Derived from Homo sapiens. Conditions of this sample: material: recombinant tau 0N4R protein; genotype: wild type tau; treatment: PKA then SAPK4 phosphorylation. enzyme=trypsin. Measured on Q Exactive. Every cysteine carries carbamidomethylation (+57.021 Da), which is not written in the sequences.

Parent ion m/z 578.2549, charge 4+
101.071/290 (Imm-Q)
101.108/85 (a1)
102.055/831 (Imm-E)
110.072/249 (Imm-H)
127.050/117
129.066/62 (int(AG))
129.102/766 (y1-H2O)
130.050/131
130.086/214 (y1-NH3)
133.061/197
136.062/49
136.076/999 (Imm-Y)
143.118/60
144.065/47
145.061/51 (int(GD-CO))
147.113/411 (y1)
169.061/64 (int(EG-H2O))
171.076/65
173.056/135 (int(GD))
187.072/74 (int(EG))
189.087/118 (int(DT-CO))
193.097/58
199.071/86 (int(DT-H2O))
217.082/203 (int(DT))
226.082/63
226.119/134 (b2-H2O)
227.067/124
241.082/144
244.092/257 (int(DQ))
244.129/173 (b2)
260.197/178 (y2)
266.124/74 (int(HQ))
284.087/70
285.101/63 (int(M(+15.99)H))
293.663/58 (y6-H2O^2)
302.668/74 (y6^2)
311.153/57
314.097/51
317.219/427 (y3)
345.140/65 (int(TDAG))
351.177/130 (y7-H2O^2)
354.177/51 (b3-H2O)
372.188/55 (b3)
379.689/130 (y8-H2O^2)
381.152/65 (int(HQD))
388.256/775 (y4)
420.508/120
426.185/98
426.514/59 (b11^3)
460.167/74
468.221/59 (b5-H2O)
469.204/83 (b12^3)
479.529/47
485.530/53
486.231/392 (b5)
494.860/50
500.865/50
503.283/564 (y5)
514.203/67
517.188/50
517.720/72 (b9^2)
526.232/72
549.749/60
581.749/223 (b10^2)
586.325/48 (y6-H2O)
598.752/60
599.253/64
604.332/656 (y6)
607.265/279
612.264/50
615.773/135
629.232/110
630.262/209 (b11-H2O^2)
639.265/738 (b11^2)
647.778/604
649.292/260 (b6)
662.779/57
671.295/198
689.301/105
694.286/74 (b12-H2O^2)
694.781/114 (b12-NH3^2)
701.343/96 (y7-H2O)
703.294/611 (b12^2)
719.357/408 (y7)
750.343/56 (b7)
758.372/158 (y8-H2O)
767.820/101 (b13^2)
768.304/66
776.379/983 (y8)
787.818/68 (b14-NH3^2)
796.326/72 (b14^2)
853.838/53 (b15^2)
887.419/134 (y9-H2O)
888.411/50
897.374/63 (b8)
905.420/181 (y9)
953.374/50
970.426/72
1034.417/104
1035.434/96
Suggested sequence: KDQGGYTM(+15.99)HQDQEGDTDAGLK
Confidence: near certain
Other contenders: none
Chemical formula: C93H144N28O39S; Precursor error: +1.7 ppm; Matched intensity: 77%; Protein: Microtubule-associated protein tau (MAPT, P10636); Protein positions: 24-44; Organism: Homo sapiens; Order not fixed by the main ion series: K1-D2